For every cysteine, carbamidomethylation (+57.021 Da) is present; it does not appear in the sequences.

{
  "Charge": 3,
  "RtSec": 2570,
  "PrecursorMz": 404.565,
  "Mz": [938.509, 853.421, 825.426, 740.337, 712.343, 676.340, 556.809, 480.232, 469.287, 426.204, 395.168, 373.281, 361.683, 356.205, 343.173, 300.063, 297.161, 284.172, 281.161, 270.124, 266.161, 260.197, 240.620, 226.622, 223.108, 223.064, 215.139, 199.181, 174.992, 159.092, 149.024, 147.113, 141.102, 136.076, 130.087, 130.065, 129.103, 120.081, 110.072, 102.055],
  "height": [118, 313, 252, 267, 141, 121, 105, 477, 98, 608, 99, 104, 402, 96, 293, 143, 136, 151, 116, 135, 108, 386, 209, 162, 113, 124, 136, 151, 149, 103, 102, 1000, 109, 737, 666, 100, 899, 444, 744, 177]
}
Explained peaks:
  147.11 y1 +K
  260.20 y2 +L
  373.28 y3 +L
  556.81 y9^2+
  676.34 b6
  129.10 y1-H2O
  130.09 y1-NH3
  343.17 int RDA
  120.08 F immonium
  136.08 Y immonium
Hits:
  VFRDASYLLK: firm
Elemental formula: C57H90N14O15 | Explained intensity: 44% | Bonds covered: 5 of 9 | Precursor neutral mass: 1210.673 Da | Stretches of unproven order: F2-S6

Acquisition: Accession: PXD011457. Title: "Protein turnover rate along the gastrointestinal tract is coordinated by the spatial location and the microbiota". In terms of species, the sample is from Mus musculus. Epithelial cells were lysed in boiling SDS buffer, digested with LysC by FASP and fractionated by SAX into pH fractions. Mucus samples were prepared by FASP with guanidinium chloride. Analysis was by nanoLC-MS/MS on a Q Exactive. The sample: fraction: SAX fraction pH 3. Fragmentation used: HCD.